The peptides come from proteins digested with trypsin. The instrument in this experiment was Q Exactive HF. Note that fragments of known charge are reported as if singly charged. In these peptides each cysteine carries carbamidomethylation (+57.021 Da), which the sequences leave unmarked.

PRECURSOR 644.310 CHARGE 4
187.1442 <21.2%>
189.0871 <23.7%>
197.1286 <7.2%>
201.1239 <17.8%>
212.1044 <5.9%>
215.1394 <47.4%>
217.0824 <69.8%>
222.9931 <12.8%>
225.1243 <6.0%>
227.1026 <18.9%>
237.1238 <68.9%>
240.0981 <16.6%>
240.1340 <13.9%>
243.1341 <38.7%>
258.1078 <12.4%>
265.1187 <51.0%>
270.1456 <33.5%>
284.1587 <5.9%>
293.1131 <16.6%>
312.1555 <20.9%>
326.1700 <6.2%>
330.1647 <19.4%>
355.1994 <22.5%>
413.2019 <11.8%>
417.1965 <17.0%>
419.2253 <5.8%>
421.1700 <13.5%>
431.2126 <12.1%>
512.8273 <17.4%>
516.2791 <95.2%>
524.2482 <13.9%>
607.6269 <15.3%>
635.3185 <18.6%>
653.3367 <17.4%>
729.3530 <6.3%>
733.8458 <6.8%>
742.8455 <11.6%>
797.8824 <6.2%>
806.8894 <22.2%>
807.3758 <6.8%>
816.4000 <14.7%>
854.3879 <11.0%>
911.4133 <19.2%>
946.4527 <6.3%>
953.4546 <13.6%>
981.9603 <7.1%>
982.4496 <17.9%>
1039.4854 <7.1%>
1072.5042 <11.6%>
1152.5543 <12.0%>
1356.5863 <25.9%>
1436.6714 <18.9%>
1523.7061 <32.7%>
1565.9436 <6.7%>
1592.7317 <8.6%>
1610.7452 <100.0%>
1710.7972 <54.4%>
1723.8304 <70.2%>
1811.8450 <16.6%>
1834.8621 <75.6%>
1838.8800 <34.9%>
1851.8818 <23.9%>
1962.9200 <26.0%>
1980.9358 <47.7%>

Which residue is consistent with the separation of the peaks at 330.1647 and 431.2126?
Gap 101.0479: threonine (T), residue mass 101.0477.

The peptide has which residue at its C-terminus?
K = lysine.

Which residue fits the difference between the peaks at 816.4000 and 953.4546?
Observed difference: 137.0546. Matching residue: histidine (H). Residue mass: 137.0589.

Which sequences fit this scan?
TDLTYEQLSSFHAQHYHPSNAK (fairly high)

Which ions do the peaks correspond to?
187.1442 [int LT-CO]; 189.0871 [a2]; 197.1286 [int LT-H2O]; 201.1239 [y2-NH3]; 215.1394 [int LT]; 217.0824 [b2]; 237.1238 [int TY-CO]; 240.0981 [int EQ-H2O]; 258.1078 [int EQ]; 265.1187 [int TY]; 293.1131 [int YE]; 312.1555 [b3-H2O]; 330.1647 [b3]; 413.2019 [b4-H2O]; 419.2253 [y4]; 421.1700 [int YEQ]; 431.2126 [b4]; 516.2791 [y5]; 635.3185 [y6-H2O]; 653.3367 [y6]; 816.4000 [y7]; 946.4527 [b8-H2O]; 953.4546 [y8]; 981.9603 [y17-H2O 2+]; 982.4496 [y17-NH3 2+]; 1072.5042 [y18 2+]; 1152.5543 [y10]; 1436.6714 [y12]; 1523.7061 [y13]; 1592.7317 [y14-H2O]; 1610.7452 [y14]; 1723.8304 [y15]; 1834.8621 [y16-NH3]; 1851.8818 [y16]; 1962.9200 [y17-H2O]; 1980.9358 [y17]

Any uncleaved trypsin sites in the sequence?
The peptide contains none.

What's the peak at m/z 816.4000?
m/z 816.4000 = y7; the last 7 residues (YHPSNAK), charge 1+.

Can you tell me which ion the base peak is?
m/z 1610.7452, ion y14, the last 14 residues (SSFHAQHYHPSNAK), charge 1+.